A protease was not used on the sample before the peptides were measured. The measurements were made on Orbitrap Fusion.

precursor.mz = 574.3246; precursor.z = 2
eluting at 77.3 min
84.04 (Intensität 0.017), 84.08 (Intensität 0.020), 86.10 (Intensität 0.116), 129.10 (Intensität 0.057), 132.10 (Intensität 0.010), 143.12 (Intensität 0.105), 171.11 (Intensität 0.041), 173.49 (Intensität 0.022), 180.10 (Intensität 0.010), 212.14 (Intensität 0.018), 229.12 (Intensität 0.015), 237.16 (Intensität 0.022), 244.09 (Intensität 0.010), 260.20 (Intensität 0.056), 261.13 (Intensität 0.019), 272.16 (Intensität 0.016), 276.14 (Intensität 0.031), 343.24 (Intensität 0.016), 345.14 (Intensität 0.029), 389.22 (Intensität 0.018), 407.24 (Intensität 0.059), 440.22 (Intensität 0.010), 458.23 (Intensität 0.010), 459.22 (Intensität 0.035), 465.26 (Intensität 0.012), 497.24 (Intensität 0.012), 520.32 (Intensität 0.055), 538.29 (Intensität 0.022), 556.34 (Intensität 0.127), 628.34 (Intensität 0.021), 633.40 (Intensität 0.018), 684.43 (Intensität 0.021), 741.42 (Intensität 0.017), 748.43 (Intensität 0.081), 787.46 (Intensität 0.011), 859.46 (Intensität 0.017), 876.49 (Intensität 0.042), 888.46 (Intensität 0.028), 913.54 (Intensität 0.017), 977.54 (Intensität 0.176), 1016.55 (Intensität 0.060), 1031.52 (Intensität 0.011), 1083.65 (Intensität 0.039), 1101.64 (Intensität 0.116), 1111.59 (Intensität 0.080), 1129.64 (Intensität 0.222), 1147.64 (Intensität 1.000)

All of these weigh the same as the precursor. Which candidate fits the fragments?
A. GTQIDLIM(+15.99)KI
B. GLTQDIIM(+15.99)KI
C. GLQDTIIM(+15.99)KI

Answer: B
Compare the matched b and y ions: 10 for A, 14 for B and 11 for C.

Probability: 0.99
Marked peaks:
mz,ion
84.04,imm Q-NH3
84.08,imm K-NH3
86.10,imm L/I
132.10,y1
143.12,a2
171.11,b2
260.20,y2
272.16,b3
343.24,y3-CH4SO
345.14,int TQD
389.22,y3-H2O
407.24,y3
458.23,int LTQD
497.24,b5-H2O
520.32,y4
628.34,b6
633.40,y5
684.43,y6-CH4SO
741.42,b7
748.43,y6
859.46,y7-NH3
876.49,y7
888.46,b8
913.54,y8-CH4SO
977.54,y8
1016.55,b9
1147.64,p